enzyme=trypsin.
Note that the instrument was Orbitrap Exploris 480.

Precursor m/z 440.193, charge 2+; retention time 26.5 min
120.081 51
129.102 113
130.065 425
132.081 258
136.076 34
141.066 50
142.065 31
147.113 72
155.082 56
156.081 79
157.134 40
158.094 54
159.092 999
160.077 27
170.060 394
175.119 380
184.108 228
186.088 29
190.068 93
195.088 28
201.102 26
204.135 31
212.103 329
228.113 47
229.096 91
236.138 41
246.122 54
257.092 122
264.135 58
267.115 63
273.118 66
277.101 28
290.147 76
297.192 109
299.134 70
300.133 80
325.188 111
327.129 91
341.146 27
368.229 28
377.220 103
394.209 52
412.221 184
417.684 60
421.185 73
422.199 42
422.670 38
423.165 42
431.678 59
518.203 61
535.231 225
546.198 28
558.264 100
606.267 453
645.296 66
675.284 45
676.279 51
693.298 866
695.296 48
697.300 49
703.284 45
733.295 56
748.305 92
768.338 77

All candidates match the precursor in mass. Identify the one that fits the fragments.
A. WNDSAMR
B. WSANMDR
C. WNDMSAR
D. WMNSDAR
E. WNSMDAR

Candidate B.

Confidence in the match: very strong, 99%
Marked peaks: y1-NH3 at 158.094 | imm(W) at 159.092 | y1 at 175.119 | int AN at 186.088 | a2 at 246.122 | y2-NH3 at 273.118 | y2 at 290.147 | y3 at 421.185 | p-NH3++ at 431.678 | y4-NH3 at 518.203 | y4 at 535.231 | y5 at 606.267 | y6-H2O at 675.284 | y6 at 693.298